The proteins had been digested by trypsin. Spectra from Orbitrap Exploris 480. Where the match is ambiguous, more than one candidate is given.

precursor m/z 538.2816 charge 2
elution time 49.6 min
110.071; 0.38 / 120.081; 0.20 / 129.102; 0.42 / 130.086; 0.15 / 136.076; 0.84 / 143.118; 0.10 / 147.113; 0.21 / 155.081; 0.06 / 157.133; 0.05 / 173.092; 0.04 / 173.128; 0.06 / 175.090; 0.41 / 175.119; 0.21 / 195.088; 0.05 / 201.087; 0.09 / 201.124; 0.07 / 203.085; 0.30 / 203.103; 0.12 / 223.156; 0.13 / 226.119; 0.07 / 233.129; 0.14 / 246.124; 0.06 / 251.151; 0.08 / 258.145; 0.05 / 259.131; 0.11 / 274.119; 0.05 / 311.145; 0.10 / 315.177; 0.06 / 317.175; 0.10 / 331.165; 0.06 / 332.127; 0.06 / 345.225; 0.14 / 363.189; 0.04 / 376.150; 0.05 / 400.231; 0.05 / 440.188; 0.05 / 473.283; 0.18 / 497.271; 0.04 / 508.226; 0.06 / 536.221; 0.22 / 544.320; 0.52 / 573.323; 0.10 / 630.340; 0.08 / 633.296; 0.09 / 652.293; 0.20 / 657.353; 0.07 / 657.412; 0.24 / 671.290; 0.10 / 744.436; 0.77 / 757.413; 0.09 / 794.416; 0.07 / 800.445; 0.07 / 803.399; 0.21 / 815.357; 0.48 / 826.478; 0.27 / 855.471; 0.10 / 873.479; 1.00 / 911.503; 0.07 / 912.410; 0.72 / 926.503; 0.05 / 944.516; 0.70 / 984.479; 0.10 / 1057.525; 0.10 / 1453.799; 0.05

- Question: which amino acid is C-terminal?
  Arginine, i.e. R.

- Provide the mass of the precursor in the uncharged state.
  Using (m/z − 1.00728) × 2, the mass is 1074.549 Da.

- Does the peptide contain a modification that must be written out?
  No, none.

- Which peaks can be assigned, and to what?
  175.119  y1
345.225  y3
473.283  y4
544.320  y5
744.436  y7
873.479  y8
944.516  y9
203.085  b2
332.127  b3
855.471  y8-H2O
926.503  y9-H2O
175.090  a2

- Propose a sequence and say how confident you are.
  MAESLAQGIR, near certain, 99%

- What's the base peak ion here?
  The signal at m/z 873.479 corresponds to y8, namely the last 8 residues (ESLAQGIR), charge 1+.